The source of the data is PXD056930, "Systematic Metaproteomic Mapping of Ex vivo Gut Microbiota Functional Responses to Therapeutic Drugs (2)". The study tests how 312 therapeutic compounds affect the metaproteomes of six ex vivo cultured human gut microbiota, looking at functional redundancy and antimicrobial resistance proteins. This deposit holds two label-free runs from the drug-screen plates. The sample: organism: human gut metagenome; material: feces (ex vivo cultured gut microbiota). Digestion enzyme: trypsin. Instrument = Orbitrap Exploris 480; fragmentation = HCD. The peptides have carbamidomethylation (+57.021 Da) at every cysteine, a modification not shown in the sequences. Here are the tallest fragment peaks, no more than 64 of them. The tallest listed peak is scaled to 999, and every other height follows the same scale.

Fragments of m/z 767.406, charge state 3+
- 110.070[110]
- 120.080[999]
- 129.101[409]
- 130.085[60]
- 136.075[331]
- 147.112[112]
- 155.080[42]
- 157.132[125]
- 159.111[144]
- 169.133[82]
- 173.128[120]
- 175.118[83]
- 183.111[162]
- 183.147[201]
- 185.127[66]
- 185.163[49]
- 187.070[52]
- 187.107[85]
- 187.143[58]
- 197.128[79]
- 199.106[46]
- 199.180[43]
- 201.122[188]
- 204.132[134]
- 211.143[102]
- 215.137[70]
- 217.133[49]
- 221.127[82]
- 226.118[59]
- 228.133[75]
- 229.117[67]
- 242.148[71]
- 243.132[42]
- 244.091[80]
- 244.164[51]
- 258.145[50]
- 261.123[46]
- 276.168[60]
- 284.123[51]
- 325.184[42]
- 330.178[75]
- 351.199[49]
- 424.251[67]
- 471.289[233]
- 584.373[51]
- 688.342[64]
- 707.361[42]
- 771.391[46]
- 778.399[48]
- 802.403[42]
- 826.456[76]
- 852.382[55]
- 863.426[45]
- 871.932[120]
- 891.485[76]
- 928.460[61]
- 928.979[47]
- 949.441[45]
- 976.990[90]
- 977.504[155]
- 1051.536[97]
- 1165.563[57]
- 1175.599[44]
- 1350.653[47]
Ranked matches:
* VTFPLSDVDNAHLLAELNFKG 0.90
PTMs: none
Elemental formula: C105H162N26O32
Intensity explained: 36%
Stretches of unproven order: V1-T2, P4-L5, S6-L13, E16-N18, K20-G21
Identified fragments:
ion	m/z
imm F	120.080
b2	201.122
b2-H2O	183.111
y2	204.132
y16++	871.932
a2	173.128
imm H	110.070
y18++	976.990
y2-NH3	187.107
y8	891.485
b3-H2O	330.178
y3	351.199
y7	778.399
y16-NH3++	863.426
y6	707.361